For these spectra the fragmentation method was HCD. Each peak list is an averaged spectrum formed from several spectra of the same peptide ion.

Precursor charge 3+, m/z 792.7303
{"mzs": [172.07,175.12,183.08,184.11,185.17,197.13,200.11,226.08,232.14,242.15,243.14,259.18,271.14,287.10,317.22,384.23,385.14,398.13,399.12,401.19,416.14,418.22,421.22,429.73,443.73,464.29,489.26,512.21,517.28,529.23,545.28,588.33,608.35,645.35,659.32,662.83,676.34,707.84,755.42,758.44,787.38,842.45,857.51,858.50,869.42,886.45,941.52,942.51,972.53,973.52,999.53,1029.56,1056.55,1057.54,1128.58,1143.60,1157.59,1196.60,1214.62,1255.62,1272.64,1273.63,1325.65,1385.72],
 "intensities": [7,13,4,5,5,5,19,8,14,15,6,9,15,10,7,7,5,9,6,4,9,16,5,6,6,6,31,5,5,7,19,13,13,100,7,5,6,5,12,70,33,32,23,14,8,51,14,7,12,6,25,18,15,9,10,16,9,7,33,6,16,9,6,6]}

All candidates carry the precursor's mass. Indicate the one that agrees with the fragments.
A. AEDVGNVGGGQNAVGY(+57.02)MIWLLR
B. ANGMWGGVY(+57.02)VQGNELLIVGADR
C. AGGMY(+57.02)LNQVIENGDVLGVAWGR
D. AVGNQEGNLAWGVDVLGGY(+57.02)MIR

Option C. Matched b and y fragment ions: 2 for A, 2 for B, 13 for C and 1 for D.

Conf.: confident
Peak identities: y1 = 175.12; y2 = 232.14; int NGD = 287.10; y3-NH3 = 401.19; int ENGD = 416.14; y3 = 418.22; y4 = 489.26; y5 = 588.33; y6 = 645.35; y7 = 758.44; y8 = 857.51; y8 13C = 858.50; y9 = 972.53; y9 13C = 973.52; y10 = 1029.56; y11 = 1143.60; y12-NH3 = 1255.62; y12 = 1272.64; y12 13C = 1273.63; y13 = 1385.72